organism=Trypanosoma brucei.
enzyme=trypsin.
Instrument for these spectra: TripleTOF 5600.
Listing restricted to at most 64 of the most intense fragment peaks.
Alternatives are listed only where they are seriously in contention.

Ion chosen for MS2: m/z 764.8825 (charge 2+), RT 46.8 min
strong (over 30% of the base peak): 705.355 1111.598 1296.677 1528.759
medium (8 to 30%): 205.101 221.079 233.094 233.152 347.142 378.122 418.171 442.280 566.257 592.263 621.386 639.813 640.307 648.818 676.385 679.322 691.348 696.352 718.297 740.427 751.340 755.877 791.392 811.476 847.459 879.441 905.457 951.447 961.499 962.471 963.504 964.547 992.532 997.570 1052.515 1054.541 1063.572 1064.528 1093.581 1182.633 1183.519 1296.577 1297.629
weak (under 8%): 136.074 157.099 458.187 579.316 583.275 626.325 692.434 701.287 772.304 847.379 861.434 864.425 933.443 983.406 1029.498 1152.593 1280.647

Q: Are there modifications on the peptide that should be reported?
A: Negative.

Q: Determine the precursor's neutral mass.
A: 1527.750 Da, i.e. (m/z − 1.00728) × 2.

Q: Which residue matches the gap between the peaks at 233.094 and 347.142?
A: The difference is 114.048, which corresponds to asparagine (N), residue mass 114.043.

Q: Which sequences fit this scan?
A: TMNAGGWAGHISLLT [very high]

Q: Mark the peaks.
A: {"p": 1528.76, "y11": 1111.60, "y13": 1296.68, "b14++": 705.36, "p-H2O++": 755.88, "b3": 347.14, "b13": 1296.58, "b4": 418.17, "y7": 740.43, "b13++": 648.82, "y9": 997.57, "b2": 233.09, "a2": 205.10, "y2": 233.15, "y8": 811.48, "b13-H2O++": 639.81, "b13-NH3++": 640.31, "b14-H2O++": 696.35, "y12": 1182.63, "b12": 1183.52, "b12++": 592.26, "y10": 1054.54, "b7": 718.30, "y11-H2O": 1093.58, "b10": 983.41, "b12-H2O++": 583.28, "b7-NH3": 701.29, "b5-NH3": 458.19, "b8-NH3": 772.30}

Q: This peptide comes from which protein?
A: Methyltransferase, putative (Tb10.70.7570, Q38CH6), residues 770 to 784.

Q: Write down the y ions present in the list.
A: y2, y7, y8, y9, y10, y11, y12 and y13.

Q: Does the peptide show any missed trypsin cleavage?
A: The peptide contains none.